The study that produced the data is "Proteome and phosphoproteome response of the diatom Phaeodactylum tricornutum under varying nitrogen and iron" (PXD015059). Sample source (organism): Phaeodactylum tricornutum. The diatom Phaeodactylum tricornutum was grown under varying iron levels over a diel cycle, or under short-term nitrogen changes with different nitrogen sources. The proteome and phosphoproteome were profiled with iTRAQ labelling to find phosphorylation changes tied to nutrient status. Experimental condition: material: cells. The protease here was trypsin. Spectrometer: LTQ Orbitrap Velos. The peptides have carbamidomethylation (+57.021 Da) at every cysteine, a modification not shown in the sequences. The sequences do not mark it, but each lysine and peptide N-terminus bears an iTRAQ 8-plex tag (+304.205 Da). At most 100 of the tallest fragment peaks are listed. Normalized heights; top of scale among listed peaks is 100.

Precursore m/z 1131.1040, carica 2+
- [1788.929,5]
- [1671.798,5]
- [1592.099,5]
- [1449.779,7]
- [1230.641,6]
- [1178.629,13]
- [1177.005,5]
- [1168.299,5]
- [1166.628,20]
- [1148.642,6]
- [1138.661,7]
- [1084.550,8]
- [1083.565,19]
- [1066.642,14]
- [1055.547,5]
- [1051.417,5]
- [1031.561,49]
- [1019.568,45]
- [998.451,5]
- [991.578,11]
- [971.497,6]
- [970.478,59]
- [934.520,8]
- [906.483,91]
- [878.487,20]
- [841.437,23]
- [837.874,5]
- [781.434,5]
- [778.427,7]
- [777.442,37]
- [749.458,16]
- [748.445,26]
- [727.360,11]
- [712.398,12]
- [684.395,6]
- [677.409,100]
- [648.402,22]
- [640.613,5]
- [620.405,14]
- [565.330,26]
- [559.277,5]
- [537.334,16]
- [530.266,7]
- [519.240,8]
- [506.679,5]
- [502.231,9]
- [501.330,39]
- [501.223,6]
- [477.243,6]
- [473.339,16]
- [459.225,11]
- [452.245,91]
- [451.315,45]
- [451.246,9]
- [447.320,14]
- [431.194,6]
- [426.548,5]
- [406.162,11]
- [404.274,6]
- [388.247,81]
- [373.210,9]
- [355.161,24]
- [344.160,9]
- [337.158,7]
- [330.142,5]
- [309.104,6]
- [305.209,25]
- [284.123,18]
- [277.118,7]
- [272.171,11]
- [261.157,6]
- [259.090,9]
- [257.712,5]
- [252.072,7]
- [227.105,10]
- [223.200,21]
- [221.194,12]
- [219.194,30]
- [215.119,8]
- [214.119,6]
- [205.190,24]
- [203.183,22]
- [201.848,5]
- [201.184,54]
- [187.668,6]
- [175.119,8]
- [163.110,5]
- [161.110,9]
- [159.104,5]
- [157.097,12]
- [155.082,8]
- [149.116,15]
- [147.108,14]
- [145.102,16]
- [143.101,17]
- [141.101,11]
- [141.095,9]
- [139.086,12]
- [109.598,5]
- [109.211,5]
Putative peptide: M(ox)IFEEIFPGEAPEK
Probability: 99%
Molecular formula: C90[13C]14H161N21[15N]2O30S
Mass error: +1.0 ppm
Explained intensity: 50%
Cleavages seen: 10 of 13
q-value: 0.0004
Protein match: asparagine synthase (glutamine-hydrolyzing) (PTTT1_LOCUS26510, A0A8J9X5K3)
Protein positions: 296-309
Neutral mass: 2260.193 Da
Order not fixed by the main ion series: P8-E10, P12-E13
Assignments: 284.123 -> int. PGE, 305.209 -> cleaved tag, 355.161 -> int. PGEA, 451.315 -> y1, 452.245 -> b1, 501.330 -> b2-CH4SO, 519.240 -> int. IFEE, 537.334 -> a2, 565.330 -> b2, 648.402 -> b3-CH4SO, 677.409 -> y3, 684.395 -> a3, 712.398 -> b3, 748.445 -> y4, 777.442 -> b4-CH4SO, 841.437 -> b4, 906.483 -> b5-CH4SO, 970.478 -> b5, 1019.568 -> b6-CH4SO, 1031.561 -> y7, 1083.565 -> b6, 1166.628 -> b7-CH4SO, 1178.629 -> y8, 1230.641 -> b7